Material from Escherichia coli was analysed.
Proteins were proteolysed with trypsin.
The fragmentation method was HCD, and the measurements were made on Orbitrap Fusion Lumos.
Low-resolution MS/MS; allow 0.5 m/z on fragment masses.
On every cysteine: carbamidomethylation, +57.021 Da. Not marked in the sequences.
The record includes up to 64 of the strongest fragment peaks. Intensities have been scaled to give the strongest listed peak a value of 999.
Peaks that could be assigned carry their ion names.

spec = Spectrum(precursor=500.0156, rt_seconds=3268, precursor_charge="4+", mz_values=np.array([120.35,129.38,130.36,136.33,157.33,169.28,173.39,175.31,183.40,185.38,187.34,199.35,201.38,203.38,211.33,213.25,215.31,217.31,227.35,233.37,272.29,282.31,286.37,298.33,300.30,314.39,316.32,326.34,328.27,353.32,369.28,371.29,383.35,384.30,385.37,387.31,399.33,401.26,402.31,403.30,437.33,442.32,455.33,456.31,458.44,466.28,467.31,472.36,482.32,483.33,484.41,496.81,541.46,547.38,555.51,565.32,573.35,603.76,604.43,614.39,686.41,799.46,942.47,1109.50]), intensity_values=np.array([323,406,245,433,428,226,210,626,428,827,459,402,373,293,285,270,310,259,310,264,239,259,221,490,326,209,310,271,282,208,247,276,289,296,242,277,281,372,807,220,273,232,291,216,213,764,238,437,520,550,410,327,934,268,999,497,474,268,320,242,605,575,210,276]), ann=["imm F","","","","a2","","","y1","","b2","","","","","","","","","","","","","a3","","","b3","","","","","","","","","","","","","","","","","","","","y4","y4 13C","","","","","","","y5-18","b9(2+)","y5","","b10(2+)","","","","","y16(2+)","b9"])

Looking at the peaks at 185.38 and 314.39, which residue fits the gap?
gap=129.01; residue=glutamate (E); residue mass=129.04

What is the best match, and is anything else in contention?
LAEFHHFNLPLLVGM(+15.99)SR
How sure: 99%

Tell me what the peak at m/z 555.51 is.
m/z 555.51 is labelled b9(2+), which refers to the first 9 residues (LAEFHHFNL), charge 2+.

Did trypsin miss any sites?
It has none.